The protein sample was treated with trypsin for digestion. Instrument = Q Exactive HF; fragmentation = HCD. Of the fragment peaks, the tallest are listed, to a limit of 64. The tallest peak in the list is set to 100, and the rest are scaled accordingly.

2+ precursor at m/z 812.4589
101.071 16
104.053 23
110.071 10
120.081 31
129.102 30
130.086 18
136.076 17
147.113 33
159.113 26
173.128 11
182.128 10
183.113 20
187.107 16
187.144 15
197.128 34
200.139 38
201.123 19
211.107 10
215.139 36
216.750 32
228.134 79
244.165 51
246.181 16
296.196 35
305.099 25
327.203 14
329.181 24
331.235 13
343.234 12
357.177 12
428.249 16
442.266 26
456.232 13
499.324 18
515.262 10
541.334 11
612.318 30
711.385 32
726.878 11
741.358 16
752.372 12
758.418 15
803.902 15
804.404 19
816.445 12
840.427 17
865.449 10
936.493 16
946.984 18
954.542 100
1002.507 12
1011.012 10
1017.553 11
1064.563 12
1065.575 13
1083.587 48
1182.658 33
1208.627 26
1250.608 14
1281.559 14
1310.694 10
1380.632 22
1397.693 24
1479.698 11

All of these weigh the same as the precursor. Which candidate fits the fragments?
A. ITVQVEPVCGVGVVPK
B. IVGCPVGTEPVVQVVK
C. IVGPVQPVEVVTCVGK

Option A: ITVQVEPVCGVGVVPK. Matches among the b and y ions: 11 for A, 2 for B and 1 for C.

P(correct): 99%
Ions assigned: 101.071 = imm Q, 129.102 = y1-18, 130.086 = y1-17, 147.113 = y1, 187.144 = a2, 197.128 = b2-18, 215.139 = b2, 244.165 = y2, 296.196 = b3-18, 327.203 = internal-VQV, 329.181 = internal-TVQ, 343.234 = y3, 357.177 = internal-QVE, 428.249 = internal-TVQV, 442.266 = b4, 499.324 = y5, 541.334 = b5, 758.418 = y8, 954.542 = y10, 1065.575 = y11-18, 1083.587 = y11, 1182.658 = y12